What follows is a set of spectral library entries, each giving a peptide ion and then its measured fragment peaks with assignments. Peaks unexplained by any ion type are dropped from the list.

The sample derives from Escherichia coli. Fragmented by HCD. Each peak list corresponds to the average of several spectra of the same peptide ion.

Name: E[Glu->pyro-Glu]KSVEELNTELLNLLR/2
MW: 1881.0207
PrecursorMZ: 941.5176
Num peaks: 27
175.120 46 y1
222.125 12 b2-H2O
240.135 56 b2
288.204 17 y2
309.157 25 b3-H2O
327.168 24 b3
398.242 23 a4
401.289 14 y3
408.227 13 b4-H2O
426.237 27 b4
515.333 34 y4
527.285 27 a5
537.269 12 b5-H2O
555.279 17 b5
628.417 29 y5
684.322 16 b6
741.502 33 y6
797.406 16 b7
870.546 31 y7
932.520 20 precursor-H2O²⁺
933.013 30 precursor-NH3²⁺
971.595 53 y8
1068.606 15 y9-NH3
1085.637 100 y9
1198.722 74 y10
1327.766 62 y11
1456.808 59 y12
Confidence: 99%

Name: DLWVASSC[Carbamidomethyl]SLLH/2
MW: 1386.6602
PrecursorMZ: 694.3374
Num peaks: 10
110.072 9 immonium H
156.077 17 y1
159.092 100 immonium W
201.123 23 a2
229.118 10 b2
269.160 10 y2
415.197 21 b3
803.370 9 y7
874.408 20 y8
973.474 10 y9
Confidence: 99%